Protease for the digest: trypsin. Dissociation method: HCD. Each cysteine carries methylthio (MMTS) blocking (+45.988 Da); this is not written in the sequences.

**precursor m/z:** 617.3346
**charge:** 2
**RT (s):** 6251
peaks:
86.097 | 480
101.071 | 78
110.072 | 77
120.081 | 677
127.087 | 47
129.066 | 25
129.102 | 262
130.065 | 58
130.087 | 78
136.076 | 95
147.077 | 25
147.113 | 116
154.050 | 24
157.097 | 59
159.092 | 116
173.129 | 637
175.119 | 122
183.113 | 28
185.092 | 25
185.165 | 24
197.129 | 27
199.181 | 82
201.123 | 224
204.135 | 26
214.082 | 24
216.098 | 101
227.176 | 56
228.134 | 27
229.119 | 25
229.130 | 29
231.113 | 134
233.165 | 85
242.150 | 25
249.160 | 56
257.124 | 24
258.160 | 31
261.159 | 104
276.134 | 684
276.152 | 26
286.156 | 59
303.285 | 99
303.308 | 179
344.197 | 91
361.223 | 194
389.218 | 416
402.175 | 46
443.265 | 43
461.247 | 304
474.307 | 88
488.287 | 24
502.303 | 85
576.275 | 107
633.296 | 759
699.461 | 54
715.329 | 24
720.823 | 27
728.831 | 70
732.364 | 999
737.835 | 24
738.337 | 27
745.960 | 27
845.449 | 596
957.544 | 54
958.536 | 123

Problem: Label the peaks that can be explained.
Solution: 732.364 [y7] | 633.296 [y6] | 276.134 [b3] | 120.081 [Imm-F] | 845.449 [y8] | 86.097 [Imm-L/I] | 389.218 [b4] | 461.247 [y4] | 129.102 [int. VG-CO] | 361.223 [a4] | 958.536 [y9] | 175.119 [y1] | 576.275 [y5] | 261.159 [int. FL] | 216.098 [int. QS] | 474.307 [a5] | 233.165 [int. FL-CO] | 502.303 [b5] | 199.181 [int. LI-CO] | 101.071 [a2] | 157.097 [int. VG] | 227.176 [int. LI] | 129.066 [b2]

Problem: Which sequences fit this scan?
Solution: GAFLIVGDAQSR
Reliability: 0.99
Other contenders: nothing close

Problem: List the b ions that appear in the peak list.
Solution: b2, b3, b4 and b5.

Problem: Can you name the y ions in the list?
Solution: y1, y4, y5, y6, y7, y8 and y9.

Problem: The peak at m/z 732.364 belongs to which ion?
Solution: m/z 732.364 is y7: the last 7 residues (VGDAQSR), charge 1+.

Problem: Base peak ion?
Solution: The ion y7 gives the peak at m/z 732.364; it corresponds to the last 7 residues (VGDAQSR), charge 1+.